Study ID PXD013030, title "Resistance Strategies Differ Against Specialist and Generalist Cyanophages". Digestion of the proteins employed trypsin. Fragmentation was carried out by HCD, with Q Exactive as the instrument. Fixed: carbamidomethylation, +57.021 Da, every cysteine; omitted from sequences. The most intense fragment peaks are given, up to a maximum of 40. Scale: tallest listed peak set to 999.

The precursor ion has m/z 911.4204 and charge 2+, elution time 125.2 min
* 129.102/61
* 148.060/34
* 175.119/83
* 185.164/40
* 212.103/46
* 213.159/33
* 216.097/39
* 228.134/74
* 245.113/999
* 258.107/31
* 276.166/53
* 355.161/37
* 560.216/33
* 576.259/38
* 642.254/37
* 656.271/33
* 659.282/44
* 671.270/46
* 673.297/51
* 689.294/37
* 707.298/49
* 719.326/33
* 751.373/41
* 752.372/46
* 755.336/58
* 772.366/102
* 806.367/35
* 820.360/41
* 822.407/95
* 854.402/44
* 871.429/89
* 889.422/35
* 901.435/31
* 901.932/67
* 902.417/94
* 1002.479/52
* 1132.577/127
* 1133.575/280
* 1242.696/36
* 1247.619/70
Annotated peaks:
  148.060 y1 +E
  245.113 y2 +P
  719.326 y7
  820.360 y8 +T
  213.159 b2 +VI
  673.297 b6
  772.366 b7 +V
  871.429 b8 +V
  1002.479 b9 +M
  355.161 y3-H2O
  656.271 b6-NH3
  755.336 b7-NH3
  854.402 b8-NH3
  185.164 a2
  902.417 precursor-H2O(2+)
Best match: VICNGEVVMTTGSTQPE
Conf.: 0.99
Lower-ranked matches: none
Modifications: only the fixed ones
Calculated mass: 1820.8285 Da
Bond coverage: 8 of 16
Neutral mass: 1820.826 Da
Termini: one end was not made by the enzyme
Stretches of unproven order: V1-I2, C3-E6, T11-Q15